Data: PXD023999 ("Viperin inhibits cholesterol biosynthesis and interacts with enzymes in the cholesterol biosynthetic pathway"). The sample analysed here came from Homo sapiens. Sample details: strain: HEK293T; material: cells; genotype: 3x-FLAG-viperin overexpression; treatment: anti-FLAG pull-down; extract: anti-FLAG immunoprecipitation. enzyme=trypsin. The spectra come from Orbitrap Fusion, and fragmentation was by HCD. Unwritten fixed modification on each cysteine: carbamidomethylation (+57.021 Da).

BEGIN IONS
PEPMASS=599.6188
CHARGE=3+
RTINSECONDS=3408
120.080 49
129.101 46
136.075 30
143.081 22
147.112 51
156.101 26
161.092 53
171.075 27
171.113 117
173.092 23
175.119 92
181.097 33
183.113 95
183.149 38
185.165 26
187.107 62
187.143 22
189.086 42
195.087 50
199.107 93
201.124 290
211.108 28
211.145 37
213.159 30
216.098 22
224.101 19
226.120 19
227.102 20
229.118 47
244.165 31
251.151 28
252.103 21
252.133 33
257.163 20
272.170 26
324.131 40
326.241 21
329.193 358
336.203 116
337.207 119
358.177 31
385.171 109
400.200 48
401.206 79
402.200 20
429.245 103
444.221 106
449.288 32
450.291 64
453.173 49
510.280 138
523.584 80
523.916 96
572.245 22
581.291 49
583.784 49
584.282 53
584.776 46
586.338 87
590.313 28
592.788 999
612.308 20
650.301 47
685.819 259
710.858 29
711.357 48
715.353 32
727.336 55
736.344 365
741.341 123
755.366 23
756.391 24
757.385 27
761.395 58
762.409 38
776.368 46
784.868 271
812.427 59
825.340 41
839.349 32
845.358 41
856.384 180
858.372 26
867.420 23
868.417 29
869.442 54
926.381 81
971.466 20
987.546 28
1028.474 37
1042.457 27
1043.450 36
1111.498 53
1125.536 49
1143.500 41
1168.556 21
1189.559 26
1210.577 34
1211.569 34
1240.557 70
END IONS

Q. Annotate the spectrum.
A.
175.119 y1
272.170 y2
329.193 y3
444.221 y4
715.353 y6
358.177 y6++
592.788 y11++
650.301 y12++
685.819 y13++
736.344 y14++
784.868 y15++
523.584 y15+++
229.118 b2
583.784 y11-H2O++
727.336 y14-H2O++
211.108 b2-H2O
201.124 a2
171.113 internal PT-CO
173.092 internal TA
181.097 internal PT-H2O
199.107 internal PT
385.171 internal PTAD
523.916 y15+++ 13C
584.282 y11-H2O++ 13C

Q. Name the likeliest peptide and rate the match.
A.
1. EVPTADPTGVDRDDGPR	confident, 99%